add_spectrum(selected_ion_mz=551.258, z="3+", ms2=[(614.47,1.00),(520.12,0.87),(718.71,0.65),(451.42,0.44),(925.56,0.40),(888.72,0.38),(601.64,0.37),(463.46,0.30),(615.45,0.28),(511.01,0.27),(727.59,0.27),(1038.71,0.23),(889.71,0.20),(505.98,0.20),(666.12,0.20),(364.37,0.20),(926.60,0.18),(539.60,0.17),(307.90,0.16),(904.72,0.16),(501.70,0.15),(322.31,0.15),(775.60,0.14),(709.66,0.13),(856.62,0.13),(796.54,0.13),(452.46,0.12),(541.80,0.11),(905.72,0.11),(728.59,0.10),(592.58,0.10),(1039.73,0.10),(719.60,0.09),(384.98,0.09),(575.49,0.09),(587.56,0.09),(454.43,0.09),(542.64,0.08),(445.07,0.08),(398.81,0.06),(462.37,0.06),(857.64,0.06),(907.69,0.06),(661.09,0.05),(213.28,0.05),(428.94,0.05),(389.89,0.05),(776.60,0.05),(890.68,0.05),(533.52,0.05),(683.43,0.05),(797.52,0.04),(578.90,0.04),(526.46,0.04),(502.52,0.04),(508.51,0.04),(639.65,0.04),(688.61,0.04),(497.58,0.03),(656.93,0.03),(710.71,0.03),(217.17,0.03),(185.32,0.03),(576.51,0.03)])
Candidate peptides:
#1 DTDDHVLELYEFR (confidence 99%)
Molecular formula: C73H106N18O26; Share of listed intensity explained: 72%; Measured neutral mass: 1650.752 Da; Residues the ladder does not order: D1-T2, D4-V6, F12-R13
Explained peaks:
- b2, 217.17
- y4²⁺, 307.90
- y2, 322.31
- y5²⁺, 364.37
- b7-H2O²⁺, 389.89
- b7²⁺, 398.81
- y6²⁺, 428.94
- y3, 451.42
- y3 isotope, 452.46
- b8-H2O²⁺, 454.43
- b8²⁺, 463.46
- b9-H2O²⁺, 511.01
- b9²⁺, 520.12
- b10-H2O²⁺, 592.58
- b10²⁺, 601.64
- y4, 614.47
- y4 isotope, 615.45
- b11-H2O²⁺, 656.93
- y10²⁺, 661.09
- b11²⁺, 666.12
- b6, 683.43
- y11-H2O²⁺ or y5-H2O, 709.66
- y11²⁺, 718.71
- y5, 727.59
- y5 isotope, 728.59
- b7, 796.54
- b7 isotope, 797.52
- y6, 856.62
- y6 isotope, 857.64
- b8, 925.56
- b8 isotope, 926.60
- b9, 1038.71
- b9 isotope, 1039.73

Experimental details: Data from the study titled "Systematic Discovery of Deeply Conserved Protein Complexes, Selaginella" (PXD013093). Species sampled: Selaginella moellendorffii. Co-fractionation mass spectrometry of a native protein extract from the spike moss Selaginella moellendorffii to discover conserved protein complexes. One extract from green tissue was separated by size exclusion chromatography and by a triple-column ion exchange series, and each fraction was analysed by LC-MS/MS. Sample details: run type: fraction series; material: green tissue; extract: native protein extract, size exclusion chromatography; fraction: SEC fraction 20. Protein cleavage by trypsin. The data come from Orbitrap Fusion Lumos. Expect fragment mass errors of up to 0.5 m/z.